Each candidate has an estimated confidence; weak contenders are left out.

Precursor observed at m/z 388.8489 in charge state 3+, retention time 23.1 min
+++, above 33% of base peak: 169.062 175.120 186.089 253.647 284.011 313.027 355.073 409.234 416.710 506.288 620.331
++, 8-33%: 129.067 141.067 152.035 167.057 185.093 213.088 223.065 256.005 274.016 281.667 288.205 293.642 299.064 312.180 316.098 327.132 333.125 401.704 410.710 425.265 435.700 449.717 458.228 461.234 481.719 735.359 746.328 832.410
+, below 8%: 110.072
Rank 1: GQM[Oxidation]PDNPPHR
Certainty: very strong
Molecular formula: C47H73N17O16S
Mass error: +9.2 ppm
Intensity explained: 56%
Backbone bonds with an ion: 8 of 9
Protein's organism: Homo sapiens
Residues whose order the peaks leave open: G1-Q2
Annotation: 175.12: y1, 312.18: y2, 409.23: y3, 506.29: y4, 253.65: y4 2+, 620.33: y5, 735.36: y6, 832.41: y7, 416.71: y7 2+, 186.09: b2, 333.13: b3, 481.72: y8-NH3 2+, 169.06: b2-NH3, 316.10: b3-NH3, 185.09: int(PD-CO), 213.09: int(PD), 327.13: int(PDN), 110.07: Imm-H

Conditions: The sample is from Homo sapiens. Tandem mass spectra were obtained by HCD.